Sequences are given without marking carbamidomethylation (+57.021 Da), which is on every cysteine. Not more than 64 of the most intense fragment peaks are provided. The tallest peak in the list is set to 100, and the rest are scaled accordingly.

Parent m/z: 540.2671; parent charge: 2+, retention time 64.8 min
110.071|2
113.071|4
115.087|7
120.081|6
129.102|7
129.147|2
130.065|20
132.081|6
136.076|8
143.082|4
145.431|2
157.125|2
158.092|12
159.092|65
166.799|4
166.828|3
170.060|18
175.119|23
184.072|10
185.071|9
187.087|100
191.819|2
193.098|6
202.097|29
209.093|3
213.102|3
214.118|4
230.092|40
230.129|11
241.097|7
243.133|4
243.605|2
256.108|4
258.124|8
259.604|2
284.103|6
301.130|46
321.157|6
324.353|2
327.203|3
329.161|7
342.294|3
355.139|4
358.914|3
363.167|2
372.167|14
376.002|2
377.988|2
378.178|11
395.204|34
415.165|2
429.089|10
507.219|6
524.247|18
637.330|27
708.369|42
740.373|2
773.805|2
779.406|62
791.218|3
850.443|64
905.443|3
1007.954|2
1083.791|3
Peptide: (+43.01)-WAAALEGYR [99%]
Chemical formula: C49H70N14O14; Explained intensity: 63%; Backbone bonds with an ion: 7 of 8; Neutral mass: 1078.520 Da
Fragment ions:
110.071|2 = ?
113.071|4 = ?
115.087|7 = internal AA-CO
120.081|6 = ?
129.102|7 = ?
129.147|2 = ?
130.065|20 = ?
132.081|6 = ?
136.076|8 = imm. Y
143.082|4 = internal AA
145.431|2 = ?
157.125|2 = ?
158.092|12 = y1-NH3
159.092|65 = imm. W
166.799|4 = ?
166.828|3 = ?
170.060|18 = ?
175.119|23 = y1
184.072|10 = ?
185.071|9 = ?
187.087|100 = ?
191.819|2 = ?
193.098|6 = ?
202.097|29 = a1
209.093|3 = ?
213.102|3 = ?
214.118|4 = internal AAA
230.092|40 = b1
230.129|11 = ?
241.097|7 = ?
243.133|4 = internal LE
243.605|2 = ?
256.108|4 = ?
258.124|8 = ?
259.604|2 = ?
284.103|6 = ?
301.130|46 = b2
321.157|6 = y2-NH3
324.353|2 = ?
327.203|3 = internal AAAL
329.161|7 = ?
342.294|3 = ?
355.139|4 = ?
358.914|3 = ?
363.167|2 = ?
372.167|14 = b3
376.002|2 = ?
377.988|2 = ?
378.178|11 = y3-NH3
395.204|34 = y3
415.165|2 = ?
429.089|10 = ?
507.219|6 = y4-NH3
524.247|18 = y4
637.330|27 = y5
708.369|42 = y6
740.373|2 = ?
773.805|2 = ?
779.406|62 = y7
791.218|3 = ?
850.443|64 = y8
905.443|3 = ?
1007.954|2 = ?
1083.791|3 = ?

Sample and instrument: Source species: Homo sapiens. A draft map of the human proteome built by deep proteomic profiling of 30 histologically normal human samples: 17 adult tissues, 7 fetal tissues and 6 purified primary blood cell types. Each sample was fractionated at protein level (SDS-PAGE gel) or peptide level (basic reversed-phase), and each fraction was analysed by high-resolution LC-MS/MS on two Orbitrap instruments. Sample details: clinical group: histologically normal; time: adult; material: CD4+ T cells; extract: basic reversed-phase peptide fractionation; method: basic reversed-phase fractionation, LTQ Orbitrap Velos; fraction: 23. The protein sample was treated with trypsin for digestion. The method of fragmentation was HCD.